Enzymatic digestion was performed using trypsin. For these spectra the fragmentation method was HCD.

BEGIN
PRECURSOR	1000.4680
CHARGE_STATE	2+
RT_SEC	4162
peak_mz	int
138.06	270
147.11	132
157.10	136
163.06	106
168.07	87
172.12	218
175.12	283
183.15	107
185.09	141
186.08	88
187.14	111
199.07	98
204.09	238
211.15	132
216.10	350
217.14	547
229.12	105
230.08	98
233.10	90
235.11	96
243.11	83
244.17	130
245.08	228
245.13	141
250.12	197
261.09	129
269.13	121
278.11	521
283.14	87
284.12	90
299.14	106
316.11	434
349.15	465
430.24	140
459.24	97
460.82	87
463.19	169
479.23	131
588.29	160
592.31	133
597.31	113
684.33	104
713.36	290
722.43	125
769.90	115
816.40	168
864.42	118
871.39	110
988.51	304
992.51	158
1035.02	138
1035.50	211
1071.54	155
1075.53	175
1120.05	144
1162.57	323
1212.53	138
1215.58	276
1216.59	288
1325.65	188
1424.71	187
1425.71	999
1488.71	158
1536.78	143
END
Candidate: NYAYYYSSPADILNSMK [good, 90%]
Share of listed intensity explained: 24%
Precursor neutral mass: 1998.921 Da
Residues whose order the peaks leave open: N1-Y2, P9-I12, N14-M16
Fragment assignments:
- y1, 147.11
- a2, 250.12
- b2-NH3, 261.09
- b2, 278.11
- int(PAD), 284.12
- b3, 349.15
- y4, 479.23
- y5, 592.31
- y9, 988.51
- y10, 1075.53
- y11, 1162.57
- y12, 1325.65
- y13, 1488.71